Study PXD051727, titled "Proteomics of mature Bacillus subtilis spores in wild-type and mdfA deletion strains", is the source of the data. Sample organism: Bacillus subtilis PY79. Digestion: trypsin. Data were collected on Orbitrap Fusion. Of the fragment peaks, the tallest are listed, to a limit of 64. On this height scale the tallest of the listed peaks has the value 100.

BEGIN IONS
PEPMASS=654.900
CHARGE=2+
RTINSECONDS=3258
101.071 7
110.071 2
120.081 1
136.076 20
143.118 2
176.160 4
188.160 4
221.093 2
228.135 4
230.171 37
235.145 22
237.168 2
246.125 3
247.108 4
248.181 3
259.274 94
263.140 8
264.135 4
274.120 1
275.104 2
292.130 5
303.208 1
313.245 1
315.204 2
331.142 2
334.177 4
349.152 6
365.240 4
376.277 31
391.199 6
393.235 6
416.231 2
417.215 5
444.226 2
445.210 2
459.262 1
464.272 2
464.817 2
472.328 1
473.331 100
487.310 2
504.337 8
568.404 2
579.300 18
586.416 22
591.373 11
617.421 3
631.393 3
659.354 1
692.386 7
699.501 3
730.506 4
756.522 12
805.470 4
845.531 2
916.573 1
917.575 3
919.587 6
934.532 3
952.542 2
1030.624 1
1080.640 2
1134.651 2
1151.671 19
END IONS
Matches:
  (tmt)-YADLIQK(tmt), 99%
Mods: a TMT 6/10/11-plex tag on the N-terminus and a TMT 6/10/11-plex tag on K7
Organism: Bacillus subtilis
Precursor neutral mass: 1307.785 Da
What each peak is:
230.17	whole tag
376.28	y_1+
136.08	imm. Y
579.30	b_3+
504.34	y_2+
692.39	b_4+
101.07	imm. Q
393.24	b_1+
730.51	y_4+
805.47	b_5+
365.24	a_1+
617.42	y_3+
464.27	b_2+
845.53	y_5+
487.31	y_2-NH3+
916.57	y_6+